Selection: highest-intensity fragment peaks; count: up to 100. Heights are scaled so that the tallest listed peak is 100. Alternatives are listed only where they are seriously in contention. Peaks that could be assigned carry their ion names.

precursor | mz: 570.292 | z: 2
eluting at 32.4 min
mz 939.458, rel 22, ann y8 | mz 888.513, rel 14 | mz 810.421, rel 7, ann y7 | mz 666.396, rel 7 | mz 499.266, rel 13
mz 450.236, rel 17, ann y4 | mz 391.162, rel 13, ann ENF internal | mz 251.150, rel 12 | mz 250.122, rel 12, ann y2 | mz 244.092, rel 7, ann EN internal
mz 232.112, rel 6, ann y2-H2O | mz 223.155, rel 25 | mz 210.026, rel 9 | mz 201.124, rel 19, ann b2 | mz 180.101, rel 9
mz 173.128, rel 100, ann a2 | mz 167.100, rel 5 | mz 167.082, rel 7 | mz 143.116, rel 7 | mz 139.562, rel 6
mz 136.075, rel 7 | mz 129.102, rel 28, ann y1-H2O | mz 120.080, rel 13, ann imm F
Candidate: TVENFVSICK
Assignment confidence: 90%
Competing matches: none in contention
Modifications: none | Molecular formula: C50H82N12O16S | Theoretical neutral mass: 1138.5692 Da

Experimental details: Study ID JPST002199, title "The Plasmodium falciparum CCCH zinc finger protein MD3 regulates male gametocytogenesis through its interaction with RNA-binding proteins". The study asks how the CCCH zinc finger protein MD3 controls male gametocyte development in Plasmodium falciparum. Proximity labelling (BioID) of MD3 in gametocytes, followed by mass spectrometry of the biotinylated proteins, was used to map its interaction network. Sample details: organism: Plasmodium falciparum. The digest was prepared with trypsin. The fragmentation method was HCD.